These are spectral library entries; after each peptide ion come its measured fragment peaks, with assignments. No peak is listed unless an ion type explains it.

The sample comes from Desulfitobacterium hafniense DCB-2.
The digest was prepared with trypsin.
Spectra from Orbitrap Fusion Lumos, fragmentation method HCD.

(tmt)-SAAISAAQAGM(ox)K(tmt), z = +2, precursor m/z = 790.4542
230.17 86 tag ion
289.21 16 a1
317.21 34 b1
360.25 19 a2
376.28 25 y1
388.24 54 b2
431.29 25 a3
459.28 100 b3
459.32 12 y2-CH4SO
516.34 32 y3-CH4SO
544.37 17 a4
572.37 47 b4
587.38 29 y4-CH4SO
631.40 8 a5
641.39 11 b5-H2O
659.40 45 b5
702.44 8 a6
712.43 16 b6-H2O
715.44 13 y5-CH4SO
730.44 35 b6
758.46 36 parent-CH4SO++
786.47 18 y6-CH4SO
801.47 36 b7
857.51 12 y7-CH4SO
901.54 7 a8
929.53 26 b8
944.55 30 y8-CH4SO
1000.57 13 b9
1128.67 7 y10-CH4SO
Est. probability: 0.99

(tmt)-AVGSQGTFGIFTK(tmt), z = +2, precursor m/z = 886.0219
120.08 7 immonium F
230.17 100 tag ion
273.21 32 a1
301.21 60 b1
372.28 16 a2
376.28 27 y1
400.28 26 b2
457.30 18 b3
477.33 25 y2
516.34 9 a4
544.33 18 b4
624.40 33 y3
644.40 10 a5
672.39 14 b5
729.42 12 b6
737.48 7 y4
794.51 17 y5
802.47 9 a7
830.47 16 b7
941.58 10 y6
949.54 6 a8
977.53 8 b8
1034.56 23 b9
1035.56 28 b9 iso1
1099.65 8 y8
1147.64 8 b10
Est. probability: 0.99

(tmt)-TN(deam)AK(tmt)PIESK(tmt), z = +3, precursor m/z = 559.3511
230.17 98 tag ion
331.22 10 b1
376.28 14 y1
437.78 30 b4++
446.25 54 b2
463.31 34 y2
517.29 12 b3
592.36 29 y3
607.37 13 b7++
615.90 38 y7++
616.40 42 y7++ iso1
705.44 10 y4
802.50 100 y5
874.55 8 b4
Est. probability: 0.99

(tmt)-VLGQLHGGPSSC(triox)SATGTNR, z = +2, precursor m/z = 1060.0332
175.12 27 y1
230.17 26 tag ion
272.14 16 y2-NH3
289.16 27 y2
301.25 18 a1
329.24 34 b1
373.19 6 y3-NH3
390.21 19 y3
429.22 9 y4-H2O
430.21 9 y4-NH3
442.33 22 b2
447.23 96 y4
499.35 23 b3
530.27 9 y5-H2O
531.26 8 y5-NH3
548.28 63 y5
599.41 26 a4
601.31 13 y6-H2O
619.32 74 y6
627.41 76 b4
688.34 18 y7-H2O
706.35 100 y7
712.50 14 a5
740.49 49 b5
849.56 20 a6
877.55 41 b6
934.57 22 b7
991.60 24 b8
1157.67 6 b10-H2O
1234.72 7 a11
1244.70 15 b11-H2O
1262.72 10 b11
Est. probability: 0.90